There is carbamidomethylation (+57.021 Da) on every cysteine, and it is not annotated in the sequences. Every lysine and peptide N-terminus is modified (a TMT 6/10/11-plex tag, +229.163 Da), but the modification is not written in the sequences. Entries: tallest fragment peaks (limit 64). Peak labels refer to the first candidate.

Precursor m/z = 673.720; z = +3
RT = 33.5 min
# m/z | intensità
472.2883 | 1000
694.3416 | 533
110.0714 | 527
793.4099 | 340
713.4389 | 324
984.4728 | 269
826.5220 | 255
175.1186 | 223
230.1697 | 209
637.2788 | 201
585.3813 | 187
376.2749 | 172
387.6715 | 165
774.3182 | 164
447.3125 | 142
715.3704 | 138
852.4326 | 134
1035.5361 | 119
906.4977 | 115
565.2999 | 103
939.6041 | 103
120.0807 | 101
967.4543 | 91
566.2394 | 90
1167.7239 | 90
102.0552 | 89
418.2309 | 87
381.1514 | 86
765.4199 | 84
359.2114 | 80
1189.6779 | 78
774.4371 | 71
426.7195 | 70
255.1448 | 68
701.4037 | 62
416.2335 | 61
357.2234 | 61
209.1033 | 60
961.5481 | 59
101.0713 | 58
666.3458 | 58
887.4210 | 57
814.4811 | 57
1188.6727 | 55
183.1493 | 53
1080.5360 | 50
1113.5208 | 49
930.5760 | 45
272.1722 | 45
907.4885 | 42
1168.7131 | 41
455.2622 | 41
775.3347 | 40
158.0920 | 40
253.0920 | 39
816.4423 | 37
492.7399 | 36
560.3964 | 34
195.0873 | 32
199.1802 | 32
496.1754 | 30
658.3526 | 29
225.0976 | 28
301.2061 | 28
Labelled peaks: 175.1186 y1 +R, 658.3526 y6, 715.3704 y7 +G, 852.4326 y8 +H, 426.7195 y8^2, 967.4543 y9 +D, 1080.5360 y10 +L, 359.2114 b1 +E, 472.2883 b2 +I, 585.3813 b3 +I, 713.4389 b4 +Q, 826.5220 b5 +L, 939.6041 b6 +L, 1167.7239 b8 +LD, 774.4371 b12^2, 158.0920 y1-17, 357.2234 y3-18, 455.2622 y4-17, 765.4199 b12-18^2, 195.0873 internal HG, 225.0976 internal DH-28, 253.0920 internal DH, 381.1514 internal DHGA, 101.0713 imm Q, 102.0552 imm E, 110.0714 imm H, 230.1697 tag ion
First choice: EIIQLLLDHGADPSIR
Conf.: confident, 99%
PTMs: only the fixed ones
Backbone bonds with an ion: 12 of 15
Protein: Uncharacterized protein (LOC101751887, F1NIH0)
Location: 121-136
Order taken from the database: A11-D12, P13-I15

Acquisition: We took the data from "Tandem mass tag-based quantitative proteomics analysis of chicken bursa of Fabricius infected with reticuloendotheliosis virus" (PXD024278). The sample under study is from Gallus gallus. Sample conditions: strain: specific-pathogen-free chicken; material: bursa of Fabricius; fraction: 5. Protein digestion was performed with trypsin. Fragment spectra were generated by HCD and measured on Q Exactive Plus.